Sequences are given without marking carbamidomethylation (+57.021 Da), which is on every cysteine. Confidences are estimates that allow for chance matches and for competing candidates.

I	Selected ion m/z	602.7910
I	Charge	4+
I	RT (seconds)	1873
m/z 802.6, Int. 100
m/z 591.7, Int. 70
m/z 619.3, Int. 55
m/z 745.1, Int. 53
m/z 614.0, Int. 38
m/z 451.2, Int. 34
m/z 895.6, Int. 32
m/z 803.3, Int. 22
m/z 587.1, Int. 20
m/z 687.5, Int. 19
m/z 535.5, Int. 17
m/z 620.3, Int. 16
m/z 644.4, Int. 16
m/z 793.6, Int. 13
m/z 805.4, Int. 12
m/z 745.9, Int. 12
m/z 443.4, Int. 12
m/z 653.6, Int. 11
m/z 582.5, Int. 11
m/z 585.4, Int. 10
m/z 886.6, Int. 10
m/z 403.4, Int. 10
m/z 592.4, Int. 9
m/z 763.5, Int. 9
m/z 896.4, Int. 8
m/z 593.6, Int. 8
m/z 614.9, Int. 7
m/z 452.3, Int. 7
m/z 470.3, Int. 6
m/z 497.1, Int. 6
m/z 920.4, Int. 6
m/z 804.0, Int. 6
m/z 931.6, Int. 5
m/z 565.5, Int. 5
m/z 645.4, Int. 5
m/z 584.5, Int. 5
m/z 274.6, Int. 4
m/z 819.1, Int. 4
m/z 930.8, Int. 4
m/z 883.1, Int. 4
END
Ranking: {"HAEIPAWDDM(+15.99)PEDLKPVLCR": "99%"}
Modified residues: oxidation on M10; Bonds covered: 11 of 19; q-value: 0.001; Protein's organism: Mycobacterium tuberculosis; Measured neutral mass: 2407.135 Da; Residues the ladder does not order: H1-I4, E12-D13, P16-R20
Assigned peaks: [(802.6, "y13++"), (591.7, "b10++"), (619.3, "b6"), (745.1, "y12++"), (614.0, "y10++"), (451.2, "b4"), (895.6, "y14++"), (687.5, "y11++"), (535.5, "y13+++"), (620.3, "b6 M+1"), (644.4, "y5"), (793.6, "y13-H2O++"), (805.4, "b7"), (443.4, "y7++"), (653.6, "y16+++"), (886.6, "y14-H2O++"), (403.4, "b7++"), (452.3, "b4 M+1"), (497.1, "y12+++"), (920.4, "b8"), (565.5, "y9++"), (645.4, "y5 M+1"), (819.1, "b14++"), (930.8, "y15++"), (883.1, "b15++")]

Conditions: Organism: Mycobacterium tuberculosis variant bovis BCG. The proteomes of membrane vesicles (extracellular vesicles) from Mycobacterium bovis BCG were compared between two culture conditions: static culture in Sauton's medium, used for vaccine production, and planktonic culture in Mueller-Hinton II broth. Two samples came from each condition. Experimental condition: strain: BCG; material: membrane vesicles; extract: SDS-PAGE in-gel tryptic digest. The proteins had been digested by trypsin. MS instrument: LTQ Orbitrap Velos Pro. Fragment tolerance: 0.5 m/z.